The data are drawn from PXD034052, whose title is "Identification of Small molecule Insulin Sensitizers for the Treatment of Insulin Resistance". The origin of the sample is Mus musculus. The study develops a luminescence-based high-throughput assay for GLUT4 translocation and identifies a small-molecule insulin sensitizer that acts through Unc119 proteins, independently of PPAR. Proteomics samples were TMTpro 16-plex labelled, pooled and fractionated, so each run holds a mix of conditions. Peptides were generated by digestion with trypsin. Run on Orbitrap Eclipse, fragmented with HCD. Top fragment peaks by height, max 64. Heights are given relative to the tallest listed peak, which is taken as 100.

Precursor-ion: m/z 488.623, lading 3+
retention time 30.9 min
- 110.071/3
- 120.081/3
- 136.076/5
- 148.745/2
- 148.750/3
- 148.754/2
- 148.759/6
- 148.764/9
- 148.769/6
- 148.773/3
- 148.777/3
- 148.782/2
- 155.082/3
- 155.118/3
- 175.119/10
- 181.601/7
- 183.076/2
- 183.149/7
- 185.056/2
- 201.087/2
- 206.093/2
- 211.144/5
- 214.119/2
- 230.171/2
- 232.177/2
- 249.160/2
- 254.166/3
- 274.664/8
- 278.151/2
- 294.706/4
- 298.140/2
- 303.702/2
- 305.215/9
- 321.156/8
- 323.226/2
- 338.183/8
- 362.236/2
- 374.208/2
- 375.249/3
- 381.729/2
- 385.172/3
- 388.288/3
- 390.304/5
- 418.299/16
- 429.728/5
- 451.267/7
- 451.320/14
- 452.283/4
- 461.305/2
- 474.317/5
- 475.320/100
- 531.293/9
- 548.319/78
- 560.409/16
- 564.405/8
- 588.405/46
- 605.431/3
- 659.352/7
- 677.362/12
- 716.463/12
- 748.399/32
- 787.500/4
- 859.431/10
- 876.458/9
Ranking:
- [TMTpro]-LGIQAEPLYR [confident, 99%]
Monoisotopic mass: 1462.8469 Da
Intensity explained: 77%
Cleavages seen: 9 of 9
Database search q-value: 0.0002
Protein: Microtubule-associated protein 1A (Map1a, Q9QYR6)
Protein positions: 169-178
Species: Mus musculus
Neutral mass: 1462.847 Da
Residues whose order the peaks leave open: none
Identified fragments: 475.320 [b2] | 548.319 [y4] | 588.405 [b3] | 748.399 [y6] | 418.299 [b1] | 560.409 [a3] | 677.362 [y5] | 716.463 [b4] | 859.431 [y7-NH3] | 175.119 [y1] | 531.293 [y4-NH3] | 305.215 [intact tag] | 876.458 [y7] | 274.664 [y4 2+] | 338.183 [y2] | 321.156 [y2-NH3] | 183.149 [internal PL-CO] | 451.267 [y3] | 659.352 [y5-H2O] | 390.304 [a1] | 211.144 [internal PL] | 136.076 [imm(Y)] | 429.728 [y7-H2O 2+] | 787.500 [b5] | 374.208 [internal PLY] | 183.076 [internal AE-H2O] | 298.140 [internal AEP] | 201.087 [internal AE]